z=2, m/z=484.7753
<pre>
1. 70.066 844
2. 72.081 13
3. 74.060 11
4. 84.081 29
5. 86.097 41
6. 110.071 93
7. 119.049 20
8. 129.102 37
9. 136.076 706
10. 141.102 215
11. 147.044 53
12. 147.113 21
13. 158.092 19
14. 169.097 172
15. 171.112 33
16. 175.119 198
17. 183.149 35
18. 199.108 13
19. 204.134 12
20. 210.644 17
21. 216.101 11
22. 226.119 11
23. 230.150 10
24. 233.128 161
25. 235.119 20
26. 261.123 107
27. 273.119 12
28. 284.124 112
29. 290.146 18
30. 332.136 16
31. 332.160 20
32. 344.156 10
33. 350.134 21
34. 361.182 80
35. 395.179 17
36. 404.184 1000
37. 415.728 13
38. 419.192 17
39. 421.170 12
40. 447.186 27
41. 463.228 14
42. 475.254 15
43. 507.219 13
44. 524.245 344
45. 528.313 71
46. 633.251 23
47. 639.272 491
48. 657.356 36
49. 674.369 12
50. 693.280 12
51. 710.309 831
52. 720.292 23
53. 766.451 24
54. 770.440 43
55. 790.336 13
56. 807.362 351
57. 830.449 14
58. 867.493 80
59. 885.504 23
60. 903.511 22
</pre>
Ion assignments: 70.066 immonium P; 72.081 immonium V; 74.060 a1; 84.081 immonium K-NH3; 86.097 immonium L/I; 129.102 y1-H2O; 147.113 y1; 171.112 a2; 199.108 b2; 204.134 y2; 528.313 y5; 657.356 y6; 770.440 y7; 867.493 y8
Peptide: TPIEPQVGK
Posterior probability: 70%

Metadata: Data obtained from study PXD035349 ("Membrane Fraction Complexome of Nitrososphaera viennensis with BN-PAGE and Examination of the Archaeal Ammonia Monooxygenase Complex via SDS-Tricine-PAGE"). Sample species: Nitrososphaera viennensis EN76. Sample conditions: strain: EN76; material: membrane fraction; medium: freshwater medium with ammonium chloride and pyruvate; setting: continuous bioreactor culture; extract: n-dodecyl-beta-D-maltoside solubilised membrane proteins, gel bands. Protein cleavage by trypsin. The mass spectrometer was Q Exactive HF. Fragment peaks have been charge-reduced to 1+ wherever their charge could be determined.